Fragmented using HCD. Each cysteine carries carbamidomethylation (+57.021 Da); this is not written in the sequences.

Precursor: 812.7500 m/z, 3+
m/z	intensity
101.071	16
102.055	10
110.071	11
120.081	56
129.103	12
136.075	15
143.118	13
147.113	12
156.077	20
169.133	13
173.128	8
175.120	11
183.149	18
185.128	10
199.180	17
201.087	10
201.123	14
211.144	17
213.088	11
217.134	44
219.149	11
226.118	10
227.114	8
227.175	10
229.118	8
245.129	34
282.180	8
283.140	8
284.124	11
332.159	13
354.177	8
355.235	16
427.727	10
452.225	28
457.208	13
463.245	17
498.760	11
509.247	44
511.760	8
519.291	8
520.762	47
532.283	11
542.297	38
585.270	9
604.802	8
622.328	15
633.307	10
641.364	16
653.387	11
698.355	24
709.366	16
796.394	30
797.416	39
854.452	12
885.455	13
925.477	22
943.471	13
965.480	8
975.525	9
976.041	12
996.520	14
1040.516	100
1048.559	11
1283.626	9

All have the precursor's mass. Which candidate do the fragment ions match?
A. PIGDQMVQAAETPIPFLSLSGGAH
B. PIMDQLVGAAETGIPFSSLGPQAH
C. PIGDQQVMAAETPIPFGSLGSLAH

B, which is PIMDQLVGAAETGIPFSSLGPQAH. In terms of matched b and y ions, the counts are 3 for A, 19 for B and 3 for C.

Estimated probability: 0.99
Fragment annotation: 101.07 (imm Q) | 102.06 (imm E) | 110.07 (imm H) | 120.08 (imm F) | 156.08 (y(1)) | 173.13 (internal-SL-CO) | 183.15 (a(2)) | 201.09 (internal-AE) | 201.12 (internal-SL) | 211.14 (b(2)) | 226.12 (internal-PQ) | 227.11 (y(2)) | 245.13 (internal-IM) | 283.14 (internal-GPQ) | 332.16 (internal-PFS) | 354.18 (internal-GPQA) | 452.23 (y(4)) | 457.21 (b(4)) | 509.25 (y(5)) | 511.76 (y(10)-H2O 2+) | 520.76 (y(10) 2+) | 585.27 (b(5)) | 622.33 (y(6)) | 698.36 (b(6)) | 709.37 (y(7)) | 796.39 (y(8)) | 797.42 (b(7)) | 854.45 (b(8)) | 925.48 (b(9)) | 943.47 (y(9)) | 996.52 (b(10)) | 1040.52 (y(10)) | 1283.63 (b(13))